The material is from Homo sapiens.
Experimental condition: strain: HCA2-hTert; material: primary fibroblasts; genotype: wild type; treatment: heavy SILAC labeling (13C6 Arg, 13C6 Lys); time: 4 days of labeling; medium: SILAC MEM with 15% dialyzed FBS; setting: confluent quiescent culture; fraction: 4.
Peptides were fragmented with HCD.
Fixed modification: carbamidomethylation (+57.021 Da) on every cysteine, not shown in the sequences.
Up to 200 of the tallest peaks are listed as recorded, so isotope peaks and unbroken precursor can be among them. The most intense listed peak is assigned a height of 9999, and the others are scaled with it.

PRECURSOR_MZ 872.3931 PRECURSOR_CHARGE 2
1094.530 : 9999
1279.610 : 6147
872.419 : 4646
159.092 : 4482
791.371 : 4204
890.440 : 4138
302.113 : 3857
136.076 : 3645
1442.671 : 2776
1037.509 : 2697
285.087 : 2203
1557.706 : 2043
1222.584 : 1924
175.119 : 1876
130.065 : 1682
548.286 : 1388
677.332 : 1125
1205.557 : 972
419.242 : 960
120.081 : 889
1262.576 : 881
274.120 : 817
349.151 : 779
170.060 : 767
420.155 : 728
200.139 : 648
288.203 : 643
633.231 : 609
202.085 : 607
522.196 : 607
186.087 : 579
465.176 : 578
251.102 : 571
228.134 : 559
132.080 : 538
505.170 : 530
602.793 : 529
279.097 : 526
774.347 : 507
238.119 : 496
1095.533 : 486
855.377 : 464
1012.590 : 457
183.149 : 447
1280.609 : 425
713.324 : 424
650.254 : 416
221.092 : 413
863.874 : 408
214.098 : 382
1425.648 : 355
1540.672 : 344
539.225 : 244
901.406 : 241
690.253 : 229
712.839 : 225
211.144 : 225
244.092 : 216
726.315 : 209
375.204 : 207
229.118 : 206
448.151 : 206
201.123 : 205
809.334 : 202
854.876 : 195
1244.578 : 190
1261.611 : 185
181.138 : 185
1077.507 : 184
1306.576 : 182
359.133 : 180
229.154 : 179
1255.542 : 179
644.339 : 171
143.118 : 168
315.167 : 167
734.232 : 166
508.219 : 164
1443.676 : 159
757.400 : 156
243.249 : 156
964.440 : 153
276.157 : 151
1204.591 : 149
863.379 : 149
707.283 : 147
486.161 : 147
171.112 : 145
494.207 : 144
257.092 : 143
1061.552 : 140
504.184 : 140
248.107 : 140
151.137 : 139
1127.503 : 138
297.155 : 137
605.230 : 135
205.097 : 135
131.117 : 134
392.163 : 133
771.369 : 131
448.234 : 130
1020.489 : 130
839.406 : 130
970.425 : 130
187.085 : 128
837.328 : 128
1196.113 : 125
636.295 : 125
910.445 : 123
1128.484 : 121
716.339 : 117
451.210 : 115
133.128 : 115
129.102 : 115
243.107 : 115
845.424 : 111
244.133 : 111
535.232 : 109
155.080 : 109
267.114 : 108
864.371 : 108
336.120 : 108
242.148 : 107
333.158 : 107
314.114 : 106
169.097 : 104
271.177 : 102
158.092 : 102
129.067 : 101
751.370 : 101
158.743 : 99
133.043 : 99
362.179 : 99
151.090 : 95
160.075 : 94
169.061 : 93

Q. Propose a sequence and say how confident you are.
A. WDYGQGFVNEEMIR
Probability correct: 99%
Close rivals: n/a

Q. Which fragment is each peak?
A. y9 = 1094.530 | y11 = 1279.610 | imm W = 159.092 | y6 = 791.371 | y7 = 890.440 | b2 = 302.113 | imm Y = 136.076 | y12 = 1442.671 | y8 = 1037.509 | y13 = 1557.706 | y10 = 1222.584 | y1 = 175.119 | y4 = 548.286 | y5 = 677.332 | y10-NH3 = 1205.557 | y3 = 419.242 | imm F = 120.081 | y11-NH3 = 1262.576 | a2 = 274.120 | int(YGQ) = 349.151 | y2 = 288.203 | b5-NH3 = 633.231 | b4 = 522.196 | int(GQ) = 186.087 | b3 = 465.176 | int(DY-CO) = 251.102 | y10-H2O^2 = 602.793 | int(DY) = 279.097 | y6-NH3 = 774.347 | y9 isotope = 1095.533 | y11 isotope = 1280.609 | y12-NH3^2 = 713.324 | b5 = 650.254 | int(YG) = 221.092 | precursor-NH3^2 = 863.874 | y12-NH3 = 1425.648 | y13-NH3 = 1540.672 | b6-NH3 = 690.253 | y12-H2O^2 = 712.839 | int(NE) = 244.092 | y11-H2O = 1261.611 | y9-NH3 = 1077.507 | y12 isotope = 1443.676 | precursor-H2O^2 = 863.379 | b6 = 707.283 | b4-H2O = 504.184 | int(GF) = 205.097 | y8-NH3 = 1020.489 | b7-NH3 = 837.328 | int(GQG) = 243.107 | precursor-NH3^2 isotope = 864.371 | int(DYG) = 336.120 | int(QGF) = 333.158 | y2-NH3 = 271.177 | y1-NH3 = 158.092

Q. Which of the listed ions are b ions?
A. b2, b3, b4, b5 and b6.

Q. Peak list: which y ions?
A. y1, y2, y3, y4, y5, y6, y7, y8, y9, y10, y11, y12 and y13.

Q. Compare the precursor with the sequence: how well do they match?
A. The calculated m/z comes out at 872.3934, for an error of -0.3 ppm.

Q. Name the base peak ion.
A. m/z 1094.530 is due to y9, that is, the last 9 residues (GFVNEEMIR), charge 1+.